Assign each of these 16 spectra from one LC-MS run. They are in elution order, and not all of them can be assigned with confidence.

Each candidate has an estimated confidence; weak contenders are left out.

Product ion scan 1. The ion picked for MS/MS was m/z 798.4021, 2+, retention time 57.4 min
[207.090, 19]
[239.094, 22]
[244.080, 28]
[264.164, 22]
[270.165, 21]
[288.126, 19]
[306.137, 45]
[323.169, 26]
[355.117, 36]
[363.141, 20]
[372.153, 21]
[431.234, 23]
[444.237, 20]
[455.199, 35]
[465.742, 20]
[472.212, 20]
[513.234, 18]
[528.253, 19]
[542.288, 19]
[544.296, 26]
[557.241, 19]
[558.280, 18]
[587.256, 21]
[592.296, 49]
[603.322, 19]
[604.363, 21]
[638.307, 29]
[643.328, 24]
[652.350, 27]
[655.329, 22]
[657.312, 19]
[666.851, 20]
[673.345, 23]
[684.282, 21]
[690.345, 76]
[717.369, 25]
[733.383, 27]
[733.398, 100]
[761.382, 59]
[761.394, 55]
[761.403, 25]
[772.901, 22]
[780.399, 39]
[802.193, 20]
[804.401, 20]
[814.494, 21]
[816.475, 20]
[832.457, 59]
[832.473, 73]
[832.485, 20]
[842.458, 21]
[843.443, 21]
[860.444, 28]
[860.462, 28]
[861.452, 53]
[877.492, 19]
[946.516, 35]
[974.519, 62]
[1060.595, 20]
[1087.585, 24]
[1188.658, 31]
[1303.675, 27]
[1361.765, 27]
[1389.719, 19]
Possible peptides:
1. ERFGTVAVNLQSSST 50%
2. none of these 50%
Precursor neutral mass: 1594.790 Da
Peak annotations: 733.398 is a7, 690.345 is b6, 832.473 is a8, 974.519 is b9, 761.394 is b7, 946.516 is a9, 860.462 is b8, 544.296 is b10++, 643.328 is b12-NH3++, 1087.585 is b10, 842.458 is b8-H2O, 843.443 is b8-NH3, 1389.719 is b13

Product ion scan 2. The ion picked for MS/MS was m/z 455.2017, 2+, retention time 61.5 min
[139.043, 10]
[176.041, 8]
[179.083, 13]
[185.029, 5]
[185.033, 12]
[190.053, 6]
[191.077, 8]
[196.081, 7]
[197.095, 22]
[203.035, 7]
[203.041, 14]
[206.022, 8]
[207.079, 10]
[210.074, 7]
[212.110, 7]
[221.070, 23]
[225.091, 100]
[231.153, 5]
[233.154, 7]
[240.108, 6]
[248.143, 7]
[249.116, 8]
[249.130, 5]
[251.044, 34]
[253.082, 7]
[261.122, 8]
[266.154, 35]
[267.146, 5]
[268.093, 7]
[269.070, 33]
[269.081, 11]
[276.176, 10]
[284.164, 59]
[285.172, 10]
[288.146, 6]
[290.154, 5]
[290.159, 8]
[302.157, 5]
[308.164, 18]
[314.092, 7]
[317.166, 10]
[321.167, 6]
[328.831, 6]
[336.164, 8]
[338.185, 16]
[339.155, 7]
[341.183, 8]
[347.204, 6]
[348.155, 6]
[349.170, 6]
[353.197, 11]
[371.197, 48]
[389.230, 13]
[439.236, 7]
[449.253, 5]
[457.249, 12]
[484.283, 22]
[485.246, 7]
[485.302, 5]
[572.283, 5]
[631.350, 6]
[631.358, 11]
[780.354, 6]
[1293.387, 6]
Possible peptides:
1. EC[+45.9877]FLSHK 80%
2. none of these 20%
Precursor neutral mass: 908.389 Da
Peak annotations: 371.197 is y3, 484.283 is y4, 353.197 is y3-H2O, 631.358 is y5, 780.354 is y6, 267.146 is y2-NH3

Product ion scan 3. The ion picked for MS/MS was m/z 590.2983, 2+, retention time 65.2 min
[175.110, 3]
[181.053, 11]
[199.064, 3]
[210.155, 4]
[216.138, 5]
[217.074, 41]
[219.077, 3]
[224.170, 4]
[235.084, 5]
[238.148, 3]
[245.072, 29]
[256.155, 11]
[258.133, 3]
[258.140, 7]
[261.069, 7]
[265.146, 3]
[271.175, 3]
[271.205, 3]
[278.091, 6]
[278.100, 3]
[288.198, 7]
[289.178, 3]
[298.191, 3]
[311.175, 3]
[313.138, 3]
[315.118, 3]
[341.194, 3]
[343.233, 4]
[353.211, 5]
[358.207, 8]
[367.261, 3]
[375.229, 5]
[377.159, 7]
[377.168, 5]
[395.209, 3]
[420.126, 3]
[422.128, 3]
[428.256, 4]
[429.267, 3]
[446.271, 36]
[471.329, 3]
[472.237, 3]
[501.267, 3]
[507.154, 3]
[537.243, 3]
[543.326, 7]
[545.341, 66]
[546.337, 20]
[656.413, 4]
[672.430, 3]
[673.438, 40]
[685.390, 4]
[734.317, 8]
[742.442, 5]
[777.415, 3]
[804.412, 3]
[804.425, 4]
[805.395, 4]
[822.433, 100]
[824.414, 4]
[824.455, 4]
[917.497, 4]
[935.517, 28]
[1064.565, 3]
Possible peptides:
1. DELC[+45.9877]KVASLR 90%
Precursor neutral mass: 1178.582 Da
Peak annotations: 822.433 is y7, 545.341 is y5, 673.438 is y6, 446.271 is y4, 935.517 is y8, 358.207 is y3-NH3, 734.317 is b6, 288.198 is y2, 377.168 is int. C[+45.9877]KV, 375.229 is y3, 804.425 is y7-H2O, 805.395 is y7-NH3, 428.256 is y4-H2O, 656.413 is y6-NH3, 917.497 is y8-H2O, 1064.565 is y9, 271.175 is y2-NH3, 278.100 is int. C[+45.9877]K, 507.154 is b4

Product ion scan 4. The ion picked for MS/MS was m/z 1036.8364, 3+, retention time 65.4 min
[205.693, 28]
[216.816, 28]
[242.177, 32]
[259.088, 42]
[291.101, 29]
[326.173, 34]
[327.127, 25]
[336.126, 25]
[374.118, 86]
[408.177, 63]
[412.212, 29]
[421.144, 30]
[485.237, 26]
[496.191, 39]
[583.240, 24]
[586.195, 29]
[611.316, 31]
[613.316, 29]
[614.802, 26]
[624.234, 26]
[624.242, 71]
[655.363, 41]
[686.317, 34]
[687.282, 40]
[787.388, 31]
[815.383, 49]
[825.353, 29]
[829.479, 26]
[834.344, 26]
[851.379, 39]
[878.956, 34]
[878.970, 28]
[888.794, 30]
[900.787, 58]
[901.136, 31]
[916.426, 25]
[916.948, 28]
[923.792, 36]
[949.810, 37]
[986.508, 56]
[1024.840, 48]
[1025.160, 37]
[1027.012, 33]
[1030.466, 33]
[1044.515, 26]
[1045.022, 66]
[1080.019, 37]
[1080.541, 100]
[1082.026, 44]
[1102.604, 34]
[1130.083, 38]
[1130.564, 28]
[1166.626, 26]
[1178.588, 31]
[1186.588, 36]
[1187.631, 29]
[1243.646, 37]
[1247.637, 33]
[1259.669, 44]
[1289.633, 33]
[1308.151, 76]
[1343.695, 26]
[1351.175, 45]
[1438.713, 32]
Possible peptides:
1. DEEEIKATNPVATERFGTVAVNLQSSSTD 90%
Chemical formula: C130H210N36O52
Mass error: -0.7 ppm
Share of listed intensity explained: 19%
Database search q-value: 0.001
Precursor neutral mass: 3107.487 Da
Peak annotations: 374.118 is b3, 624.242 is y6, 815.383 is b7, 496.191 is y5, 851.379 is y8, 1080.019 is b20++, 1186.588 is b22++, 1030.466 is b9, 834.344 is y8-NH3, 1044.515 is b19++, 916.426 is b8

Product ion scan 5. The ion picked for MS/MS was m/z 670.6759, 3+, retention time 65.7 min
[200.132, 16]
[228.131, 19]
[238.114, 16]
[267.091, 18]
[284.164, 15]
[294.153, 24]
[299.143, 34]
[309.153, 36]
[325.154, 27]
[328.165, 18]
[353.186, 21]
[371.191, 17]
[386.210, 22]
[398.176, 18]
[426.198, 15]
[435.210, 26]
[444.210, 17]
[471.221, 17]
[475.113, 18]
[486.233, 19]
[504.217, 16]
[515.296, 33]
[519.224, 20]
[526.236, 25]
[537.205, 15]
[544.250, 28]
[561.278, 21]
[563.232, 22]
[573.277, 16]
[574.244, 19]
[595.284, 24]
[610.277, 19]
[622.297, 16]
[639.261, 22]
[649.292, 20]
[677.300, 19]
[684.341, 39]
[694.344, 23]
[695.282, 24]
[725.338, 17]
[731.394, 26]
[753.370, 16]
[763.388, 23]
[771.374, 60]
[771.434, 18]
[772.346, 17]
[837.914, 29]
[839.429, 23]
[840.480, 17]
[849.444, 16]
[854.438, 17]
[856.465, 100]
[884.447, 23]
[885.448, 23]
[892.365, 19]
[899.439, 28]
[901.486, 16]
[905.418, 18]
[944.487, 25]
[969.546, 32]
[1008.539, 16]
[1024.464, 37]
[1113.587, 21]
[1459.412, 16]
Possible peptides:
1. NLNGRESIINPGTAMASHK 85%
2. none of these 15%
Chemical formula: C83H140N28O28S
Mass error: -2.7 ppm
Share of listed intensity explained: 25%
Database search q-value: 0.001
Precursor neutral mass: 2009.006 Da
Peak annotations: 856.465 is a8, 771.374 is b7, 684.341 is b6, 899.439 is y9, 325.154 is b3-NH3, 884.447 is b8, 885.448 is b8 13C, 353.186 is y3-H2O, 228.131 is b2, 573.277 is y5, 753.370 is b7-H2O

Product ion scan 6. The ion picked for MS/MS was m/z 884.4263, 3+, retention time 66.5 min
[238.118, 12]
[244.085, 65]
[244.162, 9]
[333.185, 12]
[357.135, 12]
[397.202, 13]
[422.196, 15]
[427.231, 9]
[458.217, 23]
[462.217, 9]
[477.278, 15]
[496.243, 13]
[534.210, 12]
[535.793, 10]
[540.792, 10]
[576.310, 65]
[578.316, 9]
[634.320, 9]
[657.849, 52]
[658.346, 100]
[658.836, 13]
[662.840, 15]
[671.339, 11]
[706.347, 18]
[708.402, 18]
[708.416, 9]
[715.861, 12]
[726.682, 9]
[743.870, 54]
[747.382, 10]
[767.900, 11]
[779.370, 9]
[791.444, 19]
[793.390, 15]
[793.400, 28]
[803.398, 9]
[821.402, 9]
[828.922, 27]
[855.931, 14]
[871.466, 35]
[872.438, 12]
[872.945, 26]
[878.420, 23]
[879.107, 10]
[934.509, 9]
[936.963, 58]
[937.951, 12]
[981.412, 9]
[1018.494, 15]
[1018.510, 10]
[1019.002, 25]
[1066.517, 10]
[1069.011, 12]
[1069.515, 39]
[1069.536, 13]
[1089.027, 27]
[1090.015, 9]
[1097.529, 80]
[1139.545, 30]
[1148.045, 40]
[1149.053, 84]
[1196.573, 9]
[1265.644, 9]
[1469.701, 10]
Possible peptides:
1. DGALTGTYESAVGN[Deamidated]AESRYVLTGRY 95%
Chemical formula: C114H175N31O42
Mass error: +2.3 ppm
Share of listed intensity explained: 54%
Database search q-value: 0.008
Precursor neutral mass: 2650.257 Da
Peak annotations: 1149.053 is b23-NH3++, 1097.529 is y20++, 936.963 is y17++, 743.870 is y13++, 657.849 is y11++, 1148.045 is y21++, 1069.515 is b21-H2O++, 871.466 is y7, 1139.545 is y21-NH3++, 793.400 is y14++, 1089.027 is y20-NH3++, 828.922 is y15++, 1019.002 is y18++ 13C, 878.420 is precursor-H2O+++, 458.217 is b5, 706.347 is y12-H2O++, 708.402 is y6, 1018.494 is y18++, 496.243 is y4, 872.438 is y16++, 1069.011 is y19++, 1469.701 is y13-NH3, 427.231 is y7-H2O++, 779.370 is b8, 803.398 is y22+++

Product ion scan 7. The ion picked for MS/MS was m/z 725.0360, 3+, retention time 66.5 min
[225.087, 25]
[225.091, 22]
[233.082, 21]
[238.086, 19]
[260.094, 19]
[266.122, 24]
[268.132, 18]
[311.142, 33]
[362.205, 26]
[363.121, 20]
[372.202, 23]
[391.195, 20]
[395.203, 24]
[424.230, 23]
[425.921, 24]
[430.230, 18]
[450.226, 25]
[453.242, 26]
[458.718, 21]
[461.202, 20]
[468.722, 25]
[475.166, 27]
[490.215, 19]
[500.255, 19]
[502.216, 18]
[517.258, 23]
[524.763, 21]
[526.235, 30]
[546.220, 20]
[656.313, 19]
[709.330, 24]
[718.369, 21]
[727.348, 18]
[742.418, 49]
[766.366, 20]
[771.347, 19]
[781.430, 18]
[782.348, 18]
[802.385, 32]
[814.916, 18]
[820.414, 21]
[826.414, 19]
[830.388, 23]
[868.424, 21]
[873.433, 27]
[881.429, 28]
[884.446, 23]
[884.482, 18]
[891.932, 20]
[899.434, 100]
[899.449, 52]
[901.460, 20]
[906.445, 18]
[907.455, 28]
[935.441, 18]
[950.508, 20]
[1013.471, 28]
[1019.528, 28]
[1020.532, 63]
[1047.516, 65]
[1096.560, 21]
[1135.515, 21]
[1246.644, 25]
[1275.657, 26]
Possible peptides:
1. YNLNGRESIINPGTAMASHK 90%
Chemical formula: C92H149N29O30S
Mass error: +5.3 ppm
Share of listed intensity explained: 27%
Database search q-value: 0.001
Precursor neutral mass: 2172.086 Da
Peak annotations: 899.434 is y9, 1047.516 is b9, 802.385 is y8, 881.429 is y9-H2O, 1013.471 is y10, 450.226 is y9++, 830.388 is b7-NH3, 424.230 is y4-H2O, 458.718 is b8-H2O++, 718.369 is b6, 891.932 is y17++, 391.195 is b3, 826.414 is y16-NH3++, 727.348 is y7-H2O

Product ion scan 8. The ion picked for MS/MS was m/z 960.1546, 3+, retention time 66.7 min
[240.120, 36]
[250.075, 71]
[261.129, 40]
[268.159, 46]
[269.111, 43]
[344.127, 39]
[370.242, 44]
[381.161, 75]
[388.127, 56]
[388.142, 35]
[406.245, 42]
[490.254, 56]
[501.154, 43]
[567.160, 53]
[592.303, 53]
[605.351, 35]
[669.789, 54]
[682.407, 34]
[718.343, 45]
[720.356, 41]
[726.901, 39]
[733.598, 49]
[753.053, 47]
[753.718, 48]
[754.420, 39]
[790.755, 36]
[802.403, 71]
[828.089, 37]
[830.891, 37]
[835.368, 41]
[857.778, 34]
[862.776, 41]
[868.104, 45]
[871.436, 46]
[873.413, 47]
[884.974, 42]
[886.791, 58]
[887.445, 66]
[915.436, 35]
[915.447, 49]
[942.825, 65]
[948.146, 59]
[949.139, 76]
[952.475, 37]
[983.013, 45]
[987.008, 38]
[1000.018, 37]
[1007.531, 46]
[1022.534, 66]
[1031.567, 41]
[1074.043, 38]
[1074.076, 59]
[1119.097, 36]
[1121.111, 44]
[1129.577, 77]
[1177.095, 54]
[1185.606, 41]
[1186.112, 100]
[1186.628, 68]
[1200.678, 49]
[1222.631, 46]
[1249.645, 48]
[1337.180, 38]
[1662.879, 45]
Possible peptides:
1. EEEIKATNPVATERFGTVAVNLQSSST 60%
2. none of these 40%
Precursor neutral mass: 2877.442 Da
Peak annotations: 1186.112 is b22++ 13C, 381.161 is y4, 1022.534 is b19++, 1177.095 is b22-NH3++, 915.447 is b8, 1249.645 is b23++, 718.343 is y7-H2O, 1185.606 is b22++, 987.008 is b18++, 388.142 is b3

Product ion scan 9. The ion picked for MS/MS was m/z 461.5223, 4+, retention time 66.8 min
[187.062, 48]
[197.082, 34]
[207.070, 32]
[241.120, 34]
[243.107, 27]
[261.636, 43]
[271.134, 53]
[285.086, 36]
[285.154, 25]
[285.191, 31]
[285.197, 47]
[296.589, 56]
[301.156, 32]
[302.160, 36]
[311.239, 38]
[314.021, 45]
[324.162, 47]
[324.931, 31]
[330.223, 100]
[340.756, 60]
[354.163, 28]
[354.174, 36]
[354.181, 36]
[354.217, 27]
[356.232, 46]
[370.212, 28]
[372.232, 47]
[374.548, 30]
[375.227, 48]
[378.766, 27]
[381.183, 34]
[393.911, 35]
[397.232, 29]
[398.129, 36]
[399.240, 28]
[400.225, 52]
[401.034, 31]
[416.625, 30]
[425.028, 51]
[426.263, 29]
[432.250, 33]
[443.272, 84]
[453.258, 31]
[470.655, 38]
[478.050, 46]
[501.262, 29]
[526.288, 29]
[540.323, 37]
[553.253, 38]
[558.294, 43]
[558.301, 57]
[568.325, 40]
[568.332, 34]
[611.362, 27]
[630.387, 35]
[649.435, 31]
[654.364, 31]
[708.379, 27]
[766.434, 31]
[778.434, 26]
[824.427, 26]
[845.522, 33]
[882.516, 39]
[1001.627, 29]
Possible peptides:
1. DAVRGSPAANVGVKVFKK 35%
2. none of these 65%
Precursor neutral mass: 1842.060 Da
Peak annotations: 649.435 is y5, 1001.627 is y9-NH3

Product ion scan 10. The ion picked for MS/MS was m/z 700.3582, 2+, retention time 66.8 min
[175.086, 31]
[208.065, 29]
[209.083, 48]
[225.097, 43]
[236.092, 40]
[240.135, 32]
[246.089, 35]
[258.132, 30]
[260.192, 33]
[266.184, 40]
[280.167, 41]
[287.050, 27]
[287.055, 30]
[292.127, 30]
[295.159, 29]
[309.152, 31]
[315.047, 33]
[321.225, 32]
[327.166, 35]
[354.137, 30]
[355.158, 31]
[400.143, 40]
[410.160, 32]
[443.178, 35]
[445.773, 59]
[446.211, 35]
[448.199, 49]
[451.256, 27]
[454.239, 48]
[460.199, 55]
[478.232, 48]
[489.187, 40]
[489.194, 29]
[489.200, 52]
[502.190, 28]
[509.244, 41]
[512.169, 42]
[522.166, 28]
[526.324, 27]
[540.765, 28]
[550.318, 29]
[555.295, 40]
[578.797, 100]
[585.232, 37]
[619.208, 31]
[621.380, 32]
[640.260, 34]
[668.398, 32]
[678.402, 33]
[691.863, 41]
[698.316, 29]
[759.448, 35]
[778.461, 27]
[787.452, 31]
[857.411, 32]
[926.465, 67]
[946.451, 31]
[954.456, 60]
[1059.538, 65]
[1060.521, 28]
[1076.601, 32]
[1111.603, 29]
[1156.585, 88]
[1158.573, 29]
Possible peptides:
1. DKPLLEKSHC[+45.9877]IA 55%
2. none of these 45%
Precursor neutral mass: 1398.702 Da
Peak annotations: 578.797 is y10++, 1156.585 is y10, 1059.538 is y9, 946.451 is y8, 550.318 is b5-NH3, 489.194 is y4

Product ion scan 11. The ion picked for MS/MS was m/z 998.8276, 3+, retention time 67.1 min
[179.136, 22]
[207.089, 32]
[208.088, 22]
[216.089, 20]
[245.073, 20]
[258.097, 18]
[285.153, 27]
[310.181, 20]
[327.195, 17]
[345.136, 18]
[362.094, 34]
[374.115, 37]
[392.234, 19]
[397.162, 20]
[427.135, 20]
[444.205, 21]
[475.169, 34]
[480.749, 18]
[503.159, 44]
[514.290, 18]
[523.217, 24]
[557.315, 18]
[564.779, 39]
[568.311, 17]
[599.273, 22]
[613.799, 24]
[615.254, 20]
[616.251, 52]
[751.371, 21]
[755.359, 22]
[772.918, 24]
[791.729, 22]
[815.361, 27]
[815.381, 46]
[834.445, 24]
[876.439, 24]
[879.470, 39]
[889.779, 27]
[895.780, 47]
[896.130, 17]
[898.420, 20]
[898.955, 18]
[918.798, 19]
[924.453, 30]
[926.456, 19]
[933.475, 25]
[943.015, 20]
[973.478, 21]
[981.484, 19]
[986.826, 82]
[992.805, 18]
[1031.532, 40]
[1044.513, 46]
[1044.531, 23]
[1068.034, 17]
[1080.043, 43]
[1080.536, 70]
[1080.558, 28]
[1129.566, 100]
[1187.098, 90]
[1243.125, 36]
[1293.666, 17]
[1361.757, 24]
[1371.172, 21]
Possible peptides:
1. DEEEIKATNPVATERFGTVAVNLQSSST with an M+1 precursor 65%
2. DEEEIKATNPVATERFGTVAVNLQ[Deamidated]SSST 20%
3. none of these 15%
Precursor neutral mass: 2993.461 Da (M+1 peak)
Peak annotations (best match): 1129.566 is b21++, 1080.536 is b20++ 13C, 616.251 is b5, 1044.513 is b19++, 815.381 is b7, 503.159 is b4, 1080.043 is b20++, 374.115 is b3, 1243.125 is b23++, 475.169 is a4, 285.153 is int. AVN, 613.799 is b11++, 755.359 is b14-H2O++, 898.420 is b8-H2O, 245.073 is b2, 992.805 is precursor-NH3+++

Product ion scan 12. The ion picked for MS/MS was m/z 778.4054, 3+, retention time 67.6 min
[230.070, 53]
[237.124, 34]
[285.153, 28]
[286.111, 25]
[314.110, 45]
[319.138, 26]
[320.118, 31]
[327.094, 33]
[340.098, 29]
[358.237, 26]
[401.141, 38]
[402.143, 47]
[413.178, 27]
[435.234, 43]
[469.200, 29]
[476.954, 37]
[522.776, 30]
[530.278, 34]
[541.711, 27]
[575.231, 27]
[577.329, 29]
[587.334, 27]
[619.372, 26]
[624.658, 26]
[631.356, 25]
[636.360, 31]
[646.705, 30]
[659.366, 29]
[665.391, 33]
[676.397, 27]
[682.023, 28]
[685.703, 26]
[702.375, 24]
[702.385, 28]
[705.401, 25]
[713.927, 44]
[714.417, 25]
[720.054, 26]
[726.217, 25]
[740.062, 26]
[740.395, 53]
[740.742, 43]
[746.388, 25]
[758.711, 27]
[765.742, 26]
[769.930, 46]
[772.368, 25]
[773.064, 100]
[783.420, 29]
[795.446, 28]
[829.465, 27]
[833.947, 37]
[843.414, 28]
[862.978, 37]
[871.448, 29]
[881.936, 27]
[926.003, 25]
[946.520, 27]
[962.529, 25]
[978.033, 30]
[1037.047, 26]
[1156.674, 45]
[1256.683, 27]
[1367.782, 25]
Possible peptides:
1. DNNGLYTEPRPIGTRYLTRP 60%
2. none of these 40%
Precursor neutral mass: 2332.194 Da
Peak annotations: 740.395 is y19+++ 13C, 769.930 is y13-NH3++, 713.927 is y12++, 401.141 is b4, 327.094 is b3-NH3, 665.391 is y11++, 587.334 is y10++, 946.520 is y8-NH3, 740.062 is y19+++, 631.356 is y5-H2O, 705.401 is y12-NH3++

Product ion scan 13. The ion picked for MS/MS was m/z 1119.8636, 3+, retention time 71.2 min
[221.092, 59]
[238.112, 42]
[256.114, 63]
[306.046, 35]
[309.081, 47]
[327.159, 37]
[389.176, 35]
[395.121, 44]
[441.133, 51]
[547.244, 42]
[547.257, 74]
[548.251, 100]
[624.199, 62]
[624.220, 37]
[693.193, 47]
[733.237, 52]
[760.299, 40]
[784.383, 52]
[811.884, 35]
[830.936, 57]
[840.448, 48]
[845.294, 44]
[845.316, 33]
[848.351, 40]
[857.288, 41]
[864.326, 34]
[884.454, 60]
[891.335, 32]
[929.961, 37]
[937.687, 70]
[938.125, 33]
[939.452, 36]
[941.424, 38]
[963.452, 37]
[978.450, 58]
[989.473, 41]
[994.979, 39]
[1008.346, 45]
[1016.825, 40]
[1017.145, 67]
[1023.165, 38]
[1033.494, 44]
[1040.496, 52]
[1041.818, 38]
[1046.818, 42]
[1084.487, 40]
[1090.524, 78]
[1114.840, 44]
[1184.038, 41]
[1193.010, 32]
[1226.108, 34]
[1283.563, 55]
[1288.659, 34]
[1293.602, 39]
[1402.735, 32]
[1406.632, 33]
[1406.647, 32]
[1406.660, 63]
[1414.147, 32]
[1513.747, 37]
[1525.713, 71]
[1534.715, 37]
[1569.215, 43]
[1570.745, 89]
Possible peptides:
1. DNNNSNFTWTGASKYNLNGRESIINPGTAMA 60%
2. none of these 40%
Precursor neutral mass: 3356.569 Da
Peak annotations: 547.257 is y6, 221.092 is y2, 441.133 is b4-NH3, 1569.215 is b29++, 1184.038 is b21-NH3++, 1226.108 is y23++

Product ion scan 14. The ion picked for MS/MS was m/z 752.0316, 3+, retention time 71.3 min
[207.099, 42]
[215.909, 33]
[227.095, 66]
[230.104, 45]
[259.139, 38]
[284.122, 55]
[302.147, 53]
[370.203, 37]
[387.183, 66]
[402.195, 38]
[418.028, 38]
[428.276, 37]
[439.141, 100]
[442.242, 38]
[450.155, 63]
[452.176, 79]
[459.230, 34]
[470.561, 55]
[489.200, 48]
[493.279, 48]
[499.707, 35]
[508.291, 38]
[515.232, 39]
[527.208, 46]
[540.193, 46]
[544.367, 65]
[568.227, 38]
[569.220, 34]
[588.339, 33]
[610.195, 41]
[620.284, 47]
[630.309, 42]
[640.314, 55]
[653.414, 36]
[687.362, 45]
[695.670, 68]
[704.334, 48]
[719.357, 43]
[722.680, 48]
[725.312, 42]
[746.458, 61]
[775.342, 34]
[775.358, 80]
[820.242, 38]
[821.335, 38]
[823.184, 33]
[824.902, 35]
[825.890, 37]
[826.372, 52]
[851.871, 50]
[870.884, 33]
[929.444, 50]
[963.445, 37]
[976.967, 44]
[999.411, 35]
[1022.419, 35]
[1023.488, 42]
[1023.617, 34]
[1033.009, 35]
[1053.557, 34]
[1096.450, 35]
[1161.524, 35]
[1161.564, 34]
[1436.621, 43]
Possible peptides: unidentified
Precursor neutral mass: 2253.073 Da

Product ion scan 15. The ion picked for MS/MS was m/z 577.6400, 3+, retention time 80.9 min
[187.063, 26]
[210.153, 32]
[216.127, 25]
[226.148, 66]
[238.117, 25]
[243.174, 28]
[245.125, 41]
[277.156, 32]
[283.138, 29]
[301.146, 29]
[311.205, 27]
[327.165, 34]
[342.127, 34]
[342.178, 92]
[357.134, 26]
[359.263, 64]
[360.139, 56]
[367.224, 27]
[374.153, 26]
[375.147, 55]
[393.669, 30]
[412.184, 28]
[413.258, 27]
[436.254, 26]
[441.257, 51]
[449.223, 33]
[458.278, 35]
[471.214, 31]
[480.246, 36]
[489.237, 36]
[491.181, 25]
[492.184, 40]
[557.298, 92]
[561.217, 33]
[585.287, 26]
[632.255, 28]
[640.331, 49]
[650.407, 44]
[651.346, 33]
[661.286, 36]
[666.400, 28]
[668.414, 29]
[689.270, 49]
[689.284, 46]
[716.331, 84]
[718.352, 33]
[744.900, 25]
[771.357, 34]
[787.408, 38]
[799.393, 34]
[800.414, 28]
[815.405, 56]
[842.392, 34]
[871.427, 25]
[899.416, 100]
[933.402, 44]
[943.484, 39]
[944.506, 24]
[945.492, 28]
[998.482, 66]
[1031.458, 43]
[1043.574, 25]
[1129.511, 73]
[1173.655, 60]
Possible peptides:
1. GSVGAGEPKC[+45.9877]PLMVKVL 50%
2. none of these 50%
Precursor neutral mass: 1729.898 Da
Peak annotations: 359.263 is y3, 1173.655 is y10, 301.146 is b4, 283.138 is b4-H2O, 800.414 is b16++

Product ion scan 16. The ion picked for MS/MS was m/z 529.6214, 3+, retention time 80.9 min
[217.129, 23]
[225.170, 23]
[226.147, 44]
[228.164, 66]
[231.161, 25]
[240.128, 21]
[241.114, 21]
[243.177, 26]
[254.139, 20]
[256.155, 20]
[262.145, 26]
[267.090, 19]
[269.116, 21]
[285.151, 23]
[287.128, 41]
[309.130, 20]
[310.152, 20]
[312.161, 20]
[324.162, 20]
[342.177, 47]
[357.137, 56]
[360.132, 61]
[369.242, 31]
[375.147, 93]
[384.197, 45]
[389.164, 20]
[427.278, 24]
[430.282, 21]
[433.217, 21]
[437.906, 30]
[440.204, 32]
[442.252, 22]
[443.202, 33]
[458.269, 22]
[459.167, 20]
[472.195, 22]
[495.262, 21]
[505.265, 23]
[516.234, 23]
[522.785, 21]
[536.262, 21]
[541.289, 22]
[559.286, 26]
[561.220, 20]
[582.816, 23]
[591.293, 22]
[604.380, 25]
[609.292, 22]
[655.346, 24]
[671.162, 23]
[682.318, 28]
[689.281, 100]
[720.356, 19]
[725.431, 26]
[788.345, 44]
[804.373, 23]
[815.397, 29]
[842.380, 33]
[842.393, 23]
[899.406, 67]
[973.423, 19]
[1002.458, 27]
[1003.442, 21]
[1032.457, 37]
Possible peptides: none found
Precursor neutral mass: 1585.842 Da

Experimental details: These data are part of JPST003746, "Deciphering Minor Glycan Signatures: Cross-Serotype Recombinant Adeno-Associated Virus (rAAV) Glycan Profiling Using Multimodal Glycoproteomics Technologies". rAAV preparations enriched with Urtica dioica lectin at protein level, optionally Asp-N digested and glycopeptides re-enriched with UDA; LC-MS/MS on timsTOF fleX for glycopeptide identification. Digest: Asp-N. Acquisition instrument: timsTOF fleX MALDI-2.